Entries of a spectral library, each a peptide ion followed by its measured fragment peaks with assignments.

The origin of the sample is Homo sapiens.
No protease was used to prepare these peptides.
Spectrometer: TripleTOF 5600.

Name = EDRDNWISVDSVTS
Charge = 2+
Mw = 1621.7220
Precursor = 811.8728
187.109(45)
207.099(57) y2
207.107(36)
371.157(67)
516.205(46) b4
630.232(52) b5
788.347(50)
816.317(57)
816.331(44) b6
816.337(57)
901.426(79) a7
901.451(47)
929.394(46)
929.401(59)
929.412(59) b7
929.424(39)
929.433(99)
929.444(81)
1016.443(54) b8
1016.504(38)
1087.529(50)
1230.474(35)
1230.503(36)
1230.524(58) b10
1230.558(100)
1230.573(43)
1230.603(35)
1259.507(37)
1299.547(44)
1299.564(52) b11-H2O
1317.559(37) b11
1317.589(66)
1317.610(37)
1388.607(36)
1416.637(44) b12
1621.826(95)
1621.946(48)
1622.017(63)
2302.360(43)
2315.187(37)
END
Confidence: 99%

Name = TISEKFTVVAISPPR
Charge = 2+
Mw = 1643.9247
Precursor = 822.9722
187.138(44) a2
257.204(30)
369.218(31) y3
429.272(37)
456.259(35) y4
479.266(27)
689.348(32) b6-NH3
705.294(35)
739.431(36)
739.455(53) y7
802.359(49)
802.371(68)
802.383(39)
802.391(26)
802.397(37)
802.409(35)
803.371(87)
834.437(27)
838.510(31) y8
932.441(37)
939.542(32)
939.555(32)
939.569(57) y9
939.591(31)
1086.583(26)
1086.602(27)
1086.613(46)
1086.621(59)
1086.635(100) y10
1086.649(40)
1086.657(54)
1086.672(27)
1169.589(27)
1214.751(28) y11
1214.785(28)
1430.795(37) y13
1599.776(29)
1643.886(30)
1851.945(32)
2267.274(27)
END
Confidence: 99%